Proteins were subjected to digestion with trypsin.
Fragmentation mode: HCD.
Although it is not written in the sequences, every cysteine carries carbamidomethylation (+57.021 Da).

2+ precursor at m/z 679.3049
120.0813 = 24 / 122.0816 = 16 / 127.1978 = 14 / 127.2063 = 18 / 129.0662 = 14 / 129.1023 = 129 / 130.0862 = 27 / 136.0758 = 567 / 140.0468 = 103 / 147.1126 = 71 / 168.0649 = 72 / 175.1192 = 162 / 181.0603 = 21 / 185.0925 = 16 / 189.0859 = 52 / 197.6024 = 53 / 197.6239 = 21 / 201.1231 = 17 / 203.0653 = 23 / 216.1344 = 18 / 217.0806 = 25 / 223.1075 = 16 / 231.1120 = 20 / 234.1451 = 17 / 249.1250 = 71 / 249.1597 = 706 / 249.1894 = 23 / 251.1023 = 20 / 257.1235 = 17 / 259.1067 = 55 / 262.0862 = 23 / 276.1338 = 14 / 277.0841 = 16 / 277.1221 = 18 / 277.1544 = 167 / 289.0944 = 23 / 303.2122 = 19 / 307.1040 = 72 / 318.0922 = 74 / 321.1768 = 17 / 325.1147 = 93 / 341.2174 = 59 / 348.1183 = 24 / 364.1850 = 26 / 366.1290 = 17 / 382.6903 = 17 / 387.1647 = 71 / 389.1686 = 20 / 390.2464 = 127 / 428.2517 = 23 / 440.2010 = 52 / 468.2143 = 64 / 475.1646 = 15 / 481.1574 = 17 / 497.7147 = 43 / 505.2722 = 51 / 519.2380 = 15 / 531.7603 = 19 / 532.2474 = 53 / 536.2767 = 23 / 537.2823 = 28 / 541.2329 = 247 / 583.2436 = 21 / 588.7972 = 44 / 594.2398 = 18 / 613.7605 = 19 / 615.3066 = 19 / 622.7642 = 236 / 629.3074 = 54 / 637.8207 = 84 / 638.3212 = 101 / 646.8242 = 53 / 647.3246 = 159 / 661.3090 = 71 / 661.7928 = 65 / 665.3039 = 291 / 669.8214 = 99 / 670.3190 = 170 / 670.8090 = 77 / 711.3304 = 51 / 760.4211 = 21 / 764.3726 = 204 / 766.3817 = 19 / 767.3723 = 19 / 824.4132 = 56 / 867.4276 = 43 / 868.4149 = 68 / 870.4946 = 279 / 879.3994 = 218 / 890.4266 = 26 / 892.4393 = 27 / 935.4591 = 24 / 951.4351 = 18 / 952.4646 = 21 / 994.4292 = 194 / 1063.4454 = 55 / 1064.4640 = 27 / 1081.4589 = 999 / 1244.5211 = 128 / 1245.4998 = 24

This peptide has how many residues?
11 residues in total.

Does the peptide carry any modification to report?
None.

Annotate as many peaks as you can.
y1 +R	175.1192
y2 +K	303.2122
y3 +S	390.2464
y4 +D	505.2722
y5 +C	665.3039
y6 +V	764.3726
y6++	382.6903
y7 +D	879.3994
y7++	440.2010
y8 +D	994.4292
y8++	497.7147
y9 +S	1081.4589
y9++	541.2329
y10 +Y	1244.5211
y10++	622.7642
b2 +LY	277.1544
b3 +S	364.1850
b5 +DD	594.2398
y9-H2O	1063.4454
y10-H2O++	613.7605
b10-H2O++	583.2436
a2	249.1597
SD internal	203.0653
SK internal	216.1344
YS-CO internal	223.1075
YS internal	251.1023
SDD internal	318.0922
YSD-H2O internal	348.1183
YSD internal	366.1290
YSDD internal	481.1574
immonium Y	136.0758

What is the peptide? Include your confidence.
{"LYSDDVCDSKR": "99%"}

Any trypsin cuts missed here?
1, after K10.